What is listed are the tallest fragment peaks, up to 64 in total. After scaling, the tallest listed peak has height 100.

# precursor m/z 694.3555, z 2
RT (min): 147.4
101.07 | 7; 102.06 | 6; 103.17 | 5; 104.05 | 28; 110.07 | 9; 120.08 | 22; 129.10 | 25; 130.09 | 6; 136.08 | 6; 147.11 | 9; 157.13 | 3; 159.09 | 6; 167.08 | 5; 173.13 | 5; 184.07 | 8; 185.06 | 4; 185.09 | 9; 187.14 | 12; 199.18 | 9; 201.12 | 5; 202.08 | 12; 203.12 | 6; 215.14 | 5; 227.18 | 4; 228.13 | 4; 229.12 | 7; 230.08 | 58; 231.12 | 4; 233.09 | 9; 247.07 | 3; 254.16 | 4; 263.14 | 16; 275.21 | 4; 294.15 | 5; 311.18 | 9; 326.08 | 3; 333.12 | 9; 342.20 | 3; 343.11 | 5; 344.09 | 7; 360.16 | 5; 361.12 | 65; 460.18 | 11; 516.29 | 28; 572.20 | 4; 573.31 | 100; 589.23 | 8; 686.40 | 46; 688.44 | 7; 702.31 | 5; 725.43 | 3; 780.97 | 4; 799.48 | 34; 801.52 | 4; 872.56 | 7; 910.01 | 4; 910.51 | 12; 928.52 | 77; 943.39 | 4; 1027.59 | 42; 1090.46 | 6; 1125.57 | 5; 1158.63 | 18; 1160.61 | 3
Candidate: NDMVELLGPRPF
Confidence: 99%
Close rivals: none
Modified residues: none; Monoisotopic mass: 1386.6966 Da; Mass error: -0.1 ppm; Bonds covered: 8 of 11; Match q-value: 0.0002; Protein: Mitochondrial inner membrane m-AAA protease component AFG3L2 (AFG3L2, Q9Y4W6); Position in protein: 739-750; Measured neutral mass: 1386.696 Da
Fragment ions:
- E immonium, 102.06
- M immonium, 104.05
- F immonium, 120.08
- int(LL-CO), 199.18
- int(VE-CO), 201.12
- a2, 202.08
- int(MV-CO), 203.12
- int(LL), 227.18
- int(VE), 229.12
- b2, 230.08
- int(MV), 231.12
- int(DM), 247.07
- int(PR), 254.16
- y2, 263.14
- int(GPR), 311.18
- a3, 333.12
- int(VEL), 342.20
- b3-H2O, 343.11
- b3-NH3, 344.09
- int(MVE), 360.16
- b3, 361.12
- b4, 460.18
- y4, 516.29
- b5-NH3, 572.20
- y5, 573.31
- b5, 589.23
- y6, 686.40
- b6, 702.31
- y7, 799.48
- y8-H2O, 910.51
- y8, 928.52
- y9, 1027.59
- b10, 1125.57
- y10, 1158.63

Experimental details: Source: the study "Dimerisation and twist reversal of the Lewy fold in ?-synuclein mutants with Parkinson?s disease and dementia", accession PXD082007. The biological material was derived from Homo sapiens. The proteins had been digested by trypsin. The data were collected using HCD fragmentation.